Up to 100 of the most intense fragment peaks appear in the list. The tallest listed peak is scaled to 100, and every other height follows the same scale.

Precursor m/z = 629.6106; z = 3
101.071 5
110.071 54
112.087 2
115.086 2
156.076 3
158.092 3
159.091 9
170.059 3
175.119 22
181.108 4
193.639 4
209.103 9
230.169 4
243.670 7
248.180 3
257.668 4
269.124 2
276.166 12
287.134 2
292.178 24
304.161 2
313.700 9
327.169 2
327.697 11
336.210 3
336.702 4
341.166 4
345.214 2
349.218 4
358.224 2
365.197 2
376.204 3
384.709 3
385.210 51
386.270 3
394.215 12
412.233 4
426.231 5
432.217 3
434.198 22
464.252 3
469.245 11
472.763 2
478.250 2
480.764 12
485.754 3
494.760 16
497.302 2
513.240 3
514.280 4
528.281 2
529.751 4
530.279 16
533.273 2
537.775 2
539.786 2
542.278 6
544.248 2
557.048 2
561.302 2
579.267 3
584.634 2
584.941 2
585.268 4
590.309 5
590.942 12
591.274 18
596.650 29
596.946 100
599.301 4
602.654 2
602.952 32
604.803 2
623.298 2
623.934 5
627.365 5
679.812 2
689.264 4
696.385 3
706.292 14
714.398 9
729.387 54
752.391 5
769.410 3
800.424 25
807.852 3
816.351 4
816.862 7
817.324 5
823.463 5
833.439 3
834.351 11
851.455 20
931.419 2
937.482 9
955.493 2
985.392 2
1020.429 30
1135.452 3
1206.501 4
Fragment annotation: {"y1": 175.12, "y2": 304.16, "y3": 432.22, "y5": 706.29, "y6": 834.35, "y7": 1020.43, "y8": 1135.45, "y9": 1206.50, "b1": 386.27, "b1^2": 193.64, "b2^2": 257.67, "b3^2": 341.17, "b5^2": 434.20, "y1-NH3": 158.09, "y2-NH3": 287.13, "y5-NH3": 689.26, "y6-NH3": 817.32, "b2-NH3": 497.30, "b3-H3PO4^2": 292.18, "b4-H3PO4^2": 327.70, "b5-H3PO4": 769.41, "b5-H3PO4^2": 385.21, "b6-H3PO4": 955.49, "b6-H3PO4^2": 478.25, "b7-H3PO4^2": 542.28, "b8-H3PO4^2": 599.30, "parent-H3PO4^3": 596.95, "parent-NH3^3": 623.93, "imm Q": 101.07, "imm R-NH3": 112.09, "imm W": 159.09, "intact tag": 230.17}
Best match: (tmt)-RQS(ph)ADWQNC(cam)QER
P(correct): 99%
Next best: none close
Chemical formula: C70[13C]4H117N25[15N]O28PS; Monoisotopic mass: 1885.8093 Da; Share of listed intensity explained: 42%; Bonds covered: 10 of 11; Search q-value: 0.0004; From protein: Hdc homolog, cell cycle regulator (heca, Q5RIN9); Location: 217-228; Protein's organism: Danio rerio; Precursor neutral mass: 1885.810 Da

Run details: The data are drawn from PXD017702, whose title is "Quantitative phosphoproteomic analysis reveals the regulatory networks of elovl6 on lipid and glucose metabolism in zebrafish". Sample: Danio rerio. Sample conditions: material: liver; extract: IMAC phosphopeptide enrichment; tmt mix: wild type and elovl6 knockout livers. Protein digestion was performed with trypsin. Peptides were fragmented with HCD and the spectra were recorded on Q Exactive Plus.